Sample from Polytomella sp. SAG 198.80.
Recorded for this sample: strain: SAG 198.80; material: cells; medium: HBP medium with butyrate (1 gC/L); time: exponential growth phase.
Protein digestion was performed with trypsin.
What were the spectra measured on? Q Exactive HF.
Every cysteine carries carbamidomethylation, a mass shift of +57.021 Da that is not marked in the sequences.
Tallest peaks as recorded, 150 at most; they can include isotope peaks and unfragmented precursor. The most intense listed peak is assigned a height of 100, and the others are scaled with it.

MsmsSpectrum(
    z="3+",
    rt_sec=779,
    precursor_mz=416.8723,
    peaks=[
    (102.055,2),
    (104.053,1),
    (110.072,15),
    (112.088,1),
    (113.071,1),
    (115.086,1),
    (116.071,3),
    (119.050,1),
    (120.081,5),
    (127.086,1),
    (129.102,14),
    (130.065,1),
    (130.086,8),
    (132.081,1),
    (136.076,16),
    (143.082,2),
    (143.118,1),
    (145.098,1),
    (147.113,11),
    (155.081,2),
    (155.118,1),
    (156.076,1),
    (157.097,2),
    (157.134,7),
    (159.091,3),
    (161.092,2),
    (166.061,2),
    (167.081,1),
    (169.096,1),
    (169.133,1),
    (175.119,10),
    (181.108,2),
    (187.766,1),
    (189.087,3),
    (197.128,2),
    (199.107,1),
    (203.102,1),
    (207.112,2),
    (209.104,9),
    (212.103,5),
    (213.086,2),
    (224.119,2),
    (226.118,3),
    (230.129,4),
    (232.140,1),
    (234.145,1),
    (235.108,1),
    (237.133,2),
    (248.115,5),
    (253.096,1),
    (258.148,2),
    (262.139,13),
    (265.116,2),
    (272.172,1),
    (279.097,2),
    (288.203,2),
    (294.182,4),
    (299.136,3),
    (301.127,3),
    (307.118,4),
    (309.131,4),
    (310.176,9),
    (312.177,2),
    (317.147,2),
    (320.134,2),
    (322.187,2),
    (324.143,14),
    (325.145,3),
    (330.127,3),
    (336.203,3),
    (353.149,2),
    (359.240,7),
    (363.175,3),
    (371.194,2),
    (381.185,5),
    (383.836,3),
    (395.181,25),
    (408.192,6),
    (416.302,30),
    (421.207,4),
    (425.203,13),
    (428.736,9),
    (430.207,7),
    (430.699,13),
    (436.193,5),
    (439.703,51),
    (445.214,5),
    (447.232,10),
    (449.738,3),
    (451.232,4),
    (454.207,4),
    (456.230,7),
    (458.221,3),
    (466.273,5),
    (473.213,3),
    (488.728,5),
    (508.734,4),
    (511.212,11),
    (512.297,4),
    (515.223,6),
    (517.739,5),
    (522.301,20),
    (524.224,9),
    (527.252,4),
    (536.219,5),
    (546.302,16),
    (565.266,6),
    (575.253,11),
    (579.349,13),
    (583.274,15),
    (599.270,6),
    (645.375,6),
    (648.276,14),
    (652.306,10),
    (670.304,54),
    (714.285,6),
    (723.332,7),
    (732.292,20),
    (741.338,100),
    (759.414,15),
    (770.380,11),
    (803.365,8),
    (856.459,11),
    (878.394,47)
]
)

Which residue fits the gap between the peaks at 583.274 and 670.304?
Observed difference: 87.030. Matching residue: serine (S). Residue mass: 87.032.

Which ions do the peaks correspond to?
immonium H (110.072) | y1-H2O+ (129.102) | y1-NH3+ (130.086) | immonium Y (136.076) | y1+ (147.113) | a2+ (157.134) | immonium W (159.091) | int. HA-CO (181.108) | int. HA (209.104) | y2+ (262.139) | int. TY (265.116) | int. YD (279.097) | int. ASGT (317.147) | int. WH (324.143) | int. WH isotope (325.145) | int. AWH (395.181) | y3+ (425.203) | y8-H2O++ (430.699) | y8++ (439.703) | y9-NH3++ (524.224) | y5-H2O+ (565.266) | y5+ (583.274) | y6+ (670.304) | y7-H2O+ (723.332) | y7+ (741.338) | y8+ (878.394)

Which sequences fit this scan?
LAWHASGTYDK
P(correct): 99%

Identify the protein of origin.
Cytochrome c peroxidase, mitochondrial (PPAR00522_LOCUS15961, A0A7S0V7B4, Polytomella parva), residues 136 to 146.

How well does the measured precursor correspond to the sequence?
+1.3 ppm, based on a calculated m/z of 416.8718.

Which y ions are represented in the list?
y1, y2, y3, y5, y6, y7 and y8.